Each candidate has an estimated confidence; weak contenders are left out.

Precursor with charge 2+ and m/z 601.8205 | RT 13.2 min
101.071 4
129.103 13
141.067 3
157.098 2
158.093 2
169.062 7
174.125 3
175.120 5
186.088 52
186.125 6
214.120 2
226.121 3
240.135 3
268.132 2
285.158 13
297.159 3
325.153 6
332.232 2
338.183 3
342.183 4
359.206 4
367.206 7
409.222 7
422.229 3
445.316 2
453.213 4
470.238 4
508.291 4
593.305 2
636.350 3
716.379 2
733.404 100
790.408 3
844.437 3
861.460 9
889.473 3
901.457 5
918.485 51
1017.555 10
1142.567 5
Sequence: ANVGQPQVAYR (99%)
Modified residues: none | Calculated mass: 1201.6204 Da | Precursor error: +5.0 ppm | Explained intensity: 91% | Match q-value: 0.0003 | From protein: Elongation factor G (fusA, A0A4P6HNU5) | Neutral mass: 1201.626 Da | Cleavage: one end was not made by the enzyme
Assigned peaks: {"101.071": "Imm-Q", "129.103": "int(VG-CO)", "157.098": "int(VG)", "158.093": "a2", "169.062": "b2-NH3", "175.120": "y1", "186.088": "b2", "186.125": "int(NV-CO)", "214.120": "int(NV)", "226.121": "int(QP)", "268.132": "b3-NH3", "285.158": "b3", "325.153": "b4-NH3", "338.183": "y2", "342.183": "b4", "367.206": "y6++", "409.222": "y3", "453.213": "b5-NH3", "470.238": "b5", "508.291": "y4", "593.305": "prec-NH3++", "636.350": "y5", "716.379": "y6-NH3", "733.404": "y6", "844.437": "y7-NH3", "861.460": "y7", "901.457": "y8-NH3", "918.485": "y8", "1017.555": "y9"}

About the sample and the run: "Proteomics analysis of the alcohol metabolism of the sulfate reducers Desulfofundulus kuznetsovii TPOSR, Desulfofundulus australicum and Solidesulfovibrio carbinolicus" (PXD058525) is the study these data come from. Conditions of this sample: material: cells; genotype: wild type; treatment: electron donor: ethanol; dose: 20 mM; medium: sulfate basal medium with cobalt and vitamin B12; time: mid-exponential phase. Digested with trypsin. Which instrument and fragmentation? Orbitrap Exploris 480 and HCD.